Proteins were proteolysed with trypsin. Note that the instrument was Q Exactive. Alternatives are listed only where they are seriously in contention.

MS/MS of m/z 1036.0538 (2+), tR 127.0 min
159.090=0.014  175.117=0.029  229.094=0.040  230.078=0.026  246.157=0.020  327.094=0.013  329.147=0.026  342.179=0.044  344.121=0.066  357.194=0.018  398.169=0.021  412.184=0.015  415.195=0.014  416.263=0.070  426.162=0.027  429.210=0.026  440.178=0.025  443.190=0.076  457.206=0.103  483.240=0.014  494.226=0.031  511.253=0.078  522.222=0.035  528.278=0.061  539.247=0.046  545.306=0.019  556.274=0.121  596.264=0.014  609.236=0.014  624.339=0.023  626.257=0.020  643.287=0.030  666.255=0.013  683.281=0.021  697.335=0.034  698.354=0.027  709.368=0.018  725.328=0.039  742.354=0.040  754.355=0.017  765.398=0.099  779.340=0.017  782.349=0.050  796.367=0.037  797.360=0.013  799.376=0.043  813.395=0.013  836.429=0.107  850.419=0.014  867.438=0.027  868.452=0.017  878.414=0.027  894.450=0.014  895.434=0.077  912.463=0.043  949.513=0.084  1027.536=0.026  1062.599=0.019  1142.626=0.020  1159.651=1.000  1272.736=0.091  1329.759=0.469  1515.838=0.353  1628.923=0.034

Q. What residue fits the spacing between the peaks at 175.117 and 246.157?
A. The two peaks differ by 71.040; this matches alanine (A), residue mass 71.037.

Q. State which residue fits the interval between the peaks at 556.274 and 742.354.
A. A difference of 186.080 is observed; it matches tryptophan (W), residue mass 186.079.

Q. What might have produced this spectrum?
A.
- VDNNLWGLPILAGYEGLAR	99%

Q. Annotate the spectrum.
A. 175.117 = y1 | 246.157 = y2 | 416.263 = y4 | 545.306 = y5 | 765.398 = y7 | 836.429 = y8 | 949.513 = y9 | 1062.599 = y10 | 1159.651 = y11 | 1272.736 = y12 | 1329.759 = y13 | 1515.838 = y14 | 1628.923 = y15 | 329.147 = b3 | 443.190 = b4 | 556.274 = b5 | 742.354 = b6 | 799.376 = b7 | 912.463 = b8 | 528.278 = y5-NH3 | 1142.626 = y11-NH3 | 426.162 = b4-NH3 | 539.247 = b5-NH3 | 725.328 = b6-NH3 | 782.349 = b7-NH3 | 894.450 = b8-H2O | 895.434 = b8-NH3 | 415.195 = a4 | 1027.536 = p-NH3²⁺ | 229.094 = internal NN | 230.078 = internal DN | 342.179 = internal NNL | 344.121 = internal DNN | 357.194 = internal LWG | 457.206 = internal DNNL | 159.090 = imm W

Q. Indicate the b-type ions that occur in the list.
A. b3, b4, b5, b6, b7 and b8.

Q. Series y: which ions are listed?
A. y1, y2, y4, y5, y7, y8, y9, y10, y11, y12, y13, y14 and y15.

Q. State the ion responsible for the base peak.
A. The ion y11 gives the peak at m/z 1159.651; it corresponds to the last 11 residues (PILAGYEGLAR), charge 1+.